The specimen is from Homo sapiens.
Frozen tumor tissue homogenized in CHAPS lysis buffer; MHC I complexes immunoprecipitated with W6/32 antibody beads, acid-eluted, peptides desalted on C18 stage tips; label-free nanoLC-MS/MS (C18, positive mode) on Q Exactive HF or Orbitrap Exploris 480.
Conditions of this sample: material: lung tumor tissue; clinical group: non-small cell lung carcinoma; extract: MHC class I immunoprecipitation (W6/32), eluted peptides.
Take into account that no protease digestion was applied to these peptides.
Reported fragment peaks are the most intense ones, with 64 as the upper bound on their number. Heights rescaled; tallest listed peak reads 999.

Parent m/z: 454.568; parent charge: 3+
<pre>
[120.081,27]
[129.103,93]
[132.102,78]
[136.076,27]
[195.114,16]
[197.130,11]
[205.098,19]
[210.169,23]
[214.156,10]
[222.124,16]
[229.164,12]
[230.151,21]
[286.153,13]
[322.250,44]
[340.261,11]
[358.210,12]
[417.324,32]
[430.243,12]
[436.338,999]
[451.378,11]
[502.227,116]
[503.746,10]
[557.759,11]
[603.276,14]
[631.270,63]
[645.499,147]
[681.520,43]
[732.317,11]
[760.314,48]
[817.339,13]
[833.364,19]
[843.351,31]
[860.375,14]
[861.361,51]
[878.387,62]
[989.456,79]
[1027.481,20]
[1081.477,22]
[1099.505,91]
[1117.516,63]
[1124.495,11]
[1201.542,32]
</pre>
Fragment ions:
132.102 → y1
286.153 → b2
358.210 → int(TKQ)
502.227 → b4
603.276 → a5
631.270 → b5
732.317 → a6
760.314 → b6
833.364 → a7
843.351 → b7-H2O
861.361 → b7
989.456 → b8
1099.505 → b9-H2O
1117.516 → b9
Call: RETDEETKQIL
ID confidence: high, 99%
Modified residues: none; Chemical formula: C56H96N16O23; Calculated mass: 1360.6834 Da; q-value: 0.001; Precursor neutral mass: 1360.682 Da